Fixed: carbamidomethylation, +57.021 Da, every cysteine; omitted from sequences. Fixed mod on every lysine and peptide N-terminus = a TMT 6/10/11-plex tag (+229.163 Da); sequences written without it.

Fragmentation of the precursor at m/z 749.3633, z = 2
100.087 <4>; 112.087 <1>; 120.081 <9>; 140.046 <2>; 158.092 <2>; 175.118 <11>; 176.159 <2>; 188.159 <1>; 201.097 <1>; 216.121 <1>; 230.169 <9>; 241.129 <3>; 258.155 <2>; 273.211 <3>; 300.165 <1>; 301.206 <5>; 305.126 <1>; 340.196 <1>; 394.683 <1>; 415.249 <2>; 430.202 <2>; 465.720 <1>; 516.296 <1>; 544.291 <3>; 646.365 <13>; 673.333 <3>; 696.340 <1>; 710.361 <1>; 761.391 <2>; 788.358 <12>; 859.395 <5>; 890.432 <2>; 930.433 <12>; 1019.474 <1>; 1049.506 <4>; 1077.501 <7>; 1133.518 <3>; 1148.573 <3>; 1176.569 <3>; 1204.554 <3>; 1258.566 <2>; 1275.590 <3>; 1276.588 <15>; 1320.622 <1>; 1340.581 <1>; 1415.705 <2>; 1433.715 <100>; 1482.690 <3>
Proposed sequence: ANEEDAAFVM[Oxidation]R
Confidence: 99%
Modified residues: oxidation on M10
Elemental formula: C60[13C]4H101N16[15N]O22S
Calculated mass: 1496.7132 Da
Error: -0.8 ppm
Matched intensity: 44%
Protein: Protein kinase domain-containing protein (NEMVEDRAFT_v1g205307, A7S1E1)
Organism: Nematostella vectensis
Residues whose order the peaks leave open: none
Fragment ions:
  175.12 y1 +R
  710.36 y6
  301.21 b1 +A
  415.25 b2 +N
  544.29 b3 +E
  673.33 b4 +E
  788.36 b5 +D
  859.40 b6 +A
  930.43 b7 +A
  1077.50 b8 +F
  1176.57 b9 +V
  158.09 y1-NH3
  258.16 y2-CH4SO
  305.13 y2-NH3
  646.37 y6-CH4SO
  761.39 y7-CH4SO
  890.43 y8-CH4SO
  1019.47 y9-CH4SO
  1133.52 y10-CH4SO
  273.21 a1
  516.30 a3
  1049.51 a8
  1148.57 a9
  112.09 immonium R-NH3
  120.08 immonium F
  230.17 intact tag

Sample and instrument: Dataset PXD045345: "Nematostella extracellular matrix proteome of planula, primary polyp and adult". The sample was sourced from Nematostella vectensis. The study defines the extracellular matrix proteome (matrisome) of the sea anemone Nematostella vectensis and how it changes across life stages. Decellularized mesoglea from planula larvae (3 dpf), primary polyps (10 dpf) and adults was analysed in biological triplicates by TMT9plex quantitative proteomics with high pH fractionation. Proteins were proteolysed with trypsin. Mass spectrometer: Q Exactive.